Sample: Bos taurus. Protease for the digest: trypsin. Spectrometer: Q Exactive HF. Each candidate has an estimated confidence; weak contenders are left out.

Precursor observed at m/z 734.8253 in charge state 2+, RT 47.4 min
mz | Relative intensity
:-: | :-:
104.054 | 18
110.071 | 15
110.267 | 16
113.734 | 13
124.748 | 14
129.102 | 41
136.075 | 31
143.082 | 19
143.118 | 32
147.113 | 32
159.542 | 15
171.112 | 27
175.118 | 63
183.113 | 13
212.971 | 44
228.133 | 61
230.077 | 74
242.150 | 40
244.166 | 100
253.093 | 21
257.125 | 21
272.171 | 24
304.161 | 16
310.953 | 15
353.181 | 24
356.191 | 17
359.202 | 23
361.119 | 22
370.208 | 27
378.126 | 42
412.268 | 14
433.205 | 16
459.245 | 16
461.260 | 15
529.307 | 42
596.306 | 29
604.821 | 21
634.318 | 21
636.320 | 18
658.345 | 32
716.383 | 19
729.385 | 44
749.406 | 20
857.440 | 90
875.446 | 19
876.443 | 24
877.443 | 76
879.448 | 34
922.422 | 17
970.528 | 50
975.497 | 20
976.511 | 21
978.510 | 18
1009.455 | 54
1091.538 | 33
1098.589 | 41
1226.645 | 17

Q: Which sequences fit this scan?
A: DNMVSYYHFHR, very strong

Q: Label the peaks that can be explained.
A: {"M immonium": 104.054, "H immonium": 110.071, "Y immonium": 136.075, "y(1)+": 175.118, "b(2)+": 230.077, "b(3)+": 361.119, "y(3)+": 459.245, "y(4)+": 596.306, "y(6)+": 922.422, "y(7)+": 1009.455}

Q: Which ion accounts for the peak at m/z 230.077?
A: At m/z 230.077: b(2)+, corresponding to the first 2 residues (DN), charge 1+.

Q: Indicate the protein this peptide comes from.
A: Sulfotransferase (LOC783020, E1BJ78), residues 136 to 146 (shared; other genes: 1).